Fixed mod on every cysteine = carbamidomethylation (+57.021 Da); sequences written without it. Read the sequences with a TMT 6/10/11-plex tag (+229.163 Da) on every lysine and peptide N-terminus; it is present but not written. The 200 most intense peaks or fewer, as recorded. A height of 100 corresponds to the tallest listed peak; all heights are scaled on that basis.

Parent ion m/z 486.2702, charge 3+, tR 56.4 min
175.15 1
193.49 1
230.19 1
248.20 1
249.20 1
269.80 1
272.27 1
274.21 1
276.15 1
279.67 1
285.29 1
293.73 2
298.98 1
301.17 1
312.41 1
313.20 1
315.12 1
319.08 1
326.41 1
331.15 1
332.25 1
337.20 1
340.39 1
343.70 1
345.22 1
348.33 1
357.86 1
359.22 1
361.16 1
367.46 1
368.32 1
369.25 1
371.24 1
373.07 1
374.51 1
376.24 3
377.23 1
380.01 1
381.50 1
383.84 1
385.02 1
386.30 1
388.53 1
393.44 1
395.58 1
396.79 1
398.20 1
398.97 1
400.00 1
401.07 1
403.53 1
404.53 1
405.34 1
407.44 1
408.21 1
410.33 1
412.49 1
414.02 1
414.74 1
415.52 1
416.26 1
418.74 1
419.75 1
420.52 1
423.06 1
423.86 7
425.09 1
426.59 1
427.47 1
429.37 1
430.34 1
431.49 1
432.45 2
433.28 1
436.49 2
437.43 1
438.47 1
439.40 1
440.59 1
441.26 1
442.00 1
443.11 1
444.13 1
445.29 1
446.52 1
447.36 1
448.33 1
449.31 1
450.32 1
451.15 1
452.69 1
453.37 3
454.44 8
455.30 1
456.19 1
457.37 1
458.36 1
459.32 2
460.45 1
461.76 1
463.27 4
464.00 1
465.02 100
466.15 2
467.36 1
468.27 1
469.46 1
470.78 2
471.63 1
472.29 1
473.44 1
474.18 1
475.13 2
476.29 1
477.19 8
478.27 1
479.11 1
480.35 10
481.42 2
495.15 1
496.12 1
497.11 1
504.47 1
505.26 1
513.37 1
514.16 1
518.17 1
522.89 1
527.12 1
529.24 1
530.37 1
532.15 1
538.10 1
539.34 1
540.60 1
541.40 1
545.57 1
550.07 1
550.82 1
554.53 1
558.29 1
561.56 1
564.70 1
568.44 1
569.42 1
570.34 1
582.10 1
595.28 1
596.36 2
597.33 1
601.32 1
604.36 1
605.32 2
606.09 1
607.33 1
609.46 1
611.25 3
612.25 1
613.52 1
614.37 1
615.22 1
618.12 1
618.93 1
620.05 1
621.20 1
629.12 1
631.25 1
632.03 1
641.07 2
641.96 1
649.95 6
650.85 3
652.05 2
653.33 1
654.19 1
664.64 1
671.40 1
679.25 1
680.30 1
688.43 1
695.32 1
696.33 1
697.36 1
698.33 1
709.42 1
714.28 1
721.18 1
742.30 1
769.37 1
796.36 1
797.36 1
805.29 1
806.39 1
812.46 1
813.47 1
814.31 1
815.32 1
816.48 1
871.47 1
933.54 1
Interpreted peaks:
376.24: y(1) +K
596.36: y(3) +GY
436.49: y(5)²⁺ +QM(+15.99)
480.35: parent-H2O³⁺
377.23: y(1) iso1
597.33: y(3) iso1
Leading candidate: RAEQM(+15.99)GYK - fairly high
Mods: oxidation on M5
Formula: C57[13C]8H107N15[15N]2O18S
Calculated mass: 1455.7910 Da
Mass error: -1.5 ppm
Share of listed intensity explained: 7%
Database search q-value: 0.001
Taxon: Rattus norvegicus
Observed mass: 1455.789 Da

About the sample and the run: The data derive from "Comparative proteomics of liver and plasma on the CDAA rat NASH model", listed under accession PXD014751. The biological material was derived from Rattus norvegicus. Sample conditions: strain: Han Wistar (RjHan:WI); time: 12 weeks on diet; diet: CDAA and CSAA animals mixed in one TMT plex. For digestion, trypsin was used. Instrument: Orbitrap Fusion Lumos, CID. Fragment tolerance: 0.5 m/z.